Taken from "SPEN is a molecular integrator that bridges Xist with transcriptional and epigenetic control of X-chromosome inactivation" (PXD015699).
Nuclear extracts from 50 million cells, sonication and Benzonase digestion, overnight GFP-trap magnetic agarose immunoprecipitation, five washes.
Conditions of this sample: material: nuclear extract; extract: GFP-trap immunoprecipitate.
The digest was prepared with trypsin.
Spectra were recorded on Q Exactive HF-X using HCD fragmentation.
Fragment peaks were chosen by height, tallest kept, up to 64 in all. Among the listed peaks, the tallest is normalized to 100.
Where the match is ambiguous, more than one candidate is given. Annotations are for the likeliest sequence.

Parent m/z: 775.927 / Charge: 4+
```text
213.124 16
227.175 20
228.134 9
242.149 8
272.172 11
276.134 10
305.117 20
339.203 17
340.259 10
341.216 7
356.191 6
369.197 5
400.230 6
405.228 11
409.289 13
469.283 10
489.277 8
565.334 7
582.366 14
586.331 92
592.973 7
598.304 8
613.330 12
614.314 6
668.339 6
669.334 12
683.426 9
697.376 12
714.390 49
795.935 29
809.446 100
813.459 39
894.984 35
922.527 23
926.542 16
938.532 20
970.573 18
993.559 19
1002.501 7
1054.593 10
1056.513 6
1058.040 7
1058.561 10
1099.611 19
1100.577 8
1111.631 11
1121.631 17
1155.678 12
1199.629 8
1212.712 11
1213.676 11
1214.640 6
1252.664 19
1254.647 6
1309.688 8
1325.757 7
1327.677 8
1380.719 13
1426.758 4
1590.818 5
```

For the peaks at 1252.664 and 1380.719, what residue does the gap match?
Delta = 128.055; match: glutamine (Q) (residue mass 128.059).

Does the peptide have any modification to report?
No, nothing to report.

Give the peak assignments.
809.446 → y7
894.984 → y16++
795.935 → y14++
922.527 → y8
227.175 → b2
938.532 → b9
1252.664 → y11
993.559 → y9
1121.631 → y10
339.203 → int(PIQ)
582.366 → b5
1380.719 → y12
613.330 → y5
1213.676 → b11
405.228 → y7++
276.134 → int(AGF)
469.283 → b4
598.304 → int(PIQMQ)
341.216 → int(NIL)
565.334 → b5-NH3
356.191 → int(LQN)
369.197 → y3
1426.758 → b26-NH3++

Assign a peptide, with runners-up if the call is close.
LLQNILDAGFQVPTPIQMQAIPVMLHGR [0.99]
Probable co-eluting peptide: LLLLESISGLLQPR [z=2] - y2 272.172, b3 340.259, y3 400.230, y9 970.573, y10 1099.611